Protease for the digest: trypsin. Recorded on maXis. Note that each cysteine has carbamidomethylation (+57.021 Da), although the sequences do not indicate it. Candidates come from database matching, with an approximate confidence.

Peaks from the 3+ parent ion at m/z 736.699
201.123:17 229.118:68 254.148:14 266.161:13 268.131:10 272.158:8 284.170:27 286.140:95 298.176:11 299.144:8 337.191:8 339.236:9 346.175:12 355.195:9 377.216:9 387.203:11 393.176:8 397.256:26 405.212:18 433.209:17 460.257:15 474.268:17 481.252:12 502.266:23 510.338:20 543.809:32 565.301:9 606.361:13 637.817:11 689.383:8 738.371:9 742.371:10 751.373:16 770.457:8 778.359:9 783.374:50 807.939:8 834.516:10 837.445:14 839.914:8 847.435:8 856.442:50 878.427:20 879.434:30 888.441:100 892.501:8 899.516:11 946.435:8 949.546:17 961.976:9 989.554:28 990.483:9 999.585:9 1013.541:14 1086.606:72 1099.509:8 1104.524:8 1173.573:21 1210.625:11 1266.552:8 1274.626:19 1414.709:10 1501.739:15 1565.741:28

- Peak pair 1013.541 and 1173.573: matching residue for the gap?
  The separation is 160.032, consistent with cysteine (C) with carbamidomethylation at residue mass 160.031.

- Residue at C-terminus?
  K, that is, lysine.

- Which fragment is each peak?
  y2: 284.170
y3: 397.256
y4: 510.338
y6: 770.457
y8: 1013.541
y9: 1173.573
y10: 1274.626
y10(2+): 637.817
y13: 1565.741
y13(2+): 783.374
y14(2+): 839.914
y15(2+): 888.441
y16(2+): 961.976
y17(2+): 990.483
b2: 229.118
b3: 286.140
b4: 433.209
y2-18: 266.161
y6-17(2+): 377.216
y7-64: 834.516
y8-64: 949.546
y10-64: 1210.625
y12-64: 1414.709
y13-64: 1501.739
y13-64(2+): 751.373
y15-64(2+): 856.442
y15-18(2+): 879.434
b3-18: 268.131
a2: 201.123
a4: 405.212
PLS internal: 298.176
PLSG internal: 355.195
SGFT internal: 393.176
QM(+15.99)LL internal: 502.266

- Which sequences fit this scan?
  DLGFPLSGFTCDQM(+15.99)LLLHK (very high)